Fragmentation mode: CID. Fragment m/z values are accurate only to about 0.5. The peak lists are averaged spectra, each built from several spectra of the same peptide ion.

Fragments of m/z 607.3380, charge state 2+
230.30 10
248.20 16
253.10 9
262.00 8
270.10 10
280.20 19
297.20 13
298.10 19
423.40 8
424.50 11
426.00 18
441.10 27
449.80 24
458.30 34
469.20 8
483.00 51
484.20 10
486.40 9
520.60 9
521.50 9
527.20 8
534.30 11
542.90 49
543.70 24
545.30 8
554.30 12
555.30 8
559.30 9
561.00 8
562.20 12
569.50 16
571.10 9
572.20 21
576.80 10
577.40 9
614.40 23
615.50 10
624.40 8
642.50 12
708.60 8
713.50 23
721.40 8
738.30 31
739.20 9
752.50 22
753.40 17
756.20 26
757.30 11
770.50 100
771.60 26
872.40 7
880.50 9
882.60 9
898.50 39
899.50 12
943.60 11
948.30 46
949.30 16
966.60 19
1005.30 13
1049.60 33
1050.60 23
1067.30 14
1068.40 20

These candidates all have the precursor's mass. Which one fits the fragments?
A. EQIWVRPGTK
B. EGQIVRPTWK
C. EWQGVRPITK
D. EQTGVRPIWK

The peptide is EWQGVRPITK (C). How many b and y ions does each candidate match? 6 for A, 7 for B, 13 for C and 5 for D.

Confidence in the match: high
Labelled peaks:
248.20	y2
458.30	y4
614.40	y5
713.50	y6
770.50	y7
898.50	y8
449.80	y8^2
542.90	y9^2
966.60	b8
752.50	y7-H2O
880.50	y8-H2O
298.10	b2-H2O
738.30	b6-H2O
1049.60	b9-H2O
615.50	y5 isotope
739.20	b6-H2O isotope
771.60	y7 isotope
899.50	y8 isotope
1050.60	b9-H2O isotope